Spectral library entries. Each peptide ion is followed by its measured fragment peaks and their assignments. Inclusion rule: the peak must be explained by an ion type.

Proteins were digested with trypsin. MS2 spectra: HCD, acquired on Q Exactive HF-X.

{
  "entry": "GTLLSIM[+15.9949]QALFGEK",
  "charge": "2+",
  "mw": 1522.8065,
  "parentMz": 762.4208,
  "ions": [[147.115,154,"y1"],[254.153,999,"b3-H2O"],[272.164,355,"b3"],[333.181,235,"y3"],[480.251,250,"y4"],[593.336,134,"y5"],[664.375,126,"y6"],[792.435,159,"y7"],[875.469,158,"y8-CH4SO"],[988.561,95,"y9-CH4SO"],[1052.560,153,"y9"],[1075.591,300,"y10-CH4SO"],[1139.590,459,"y10"],[1252.684,97,"y11"]]
}
ID confidence: confident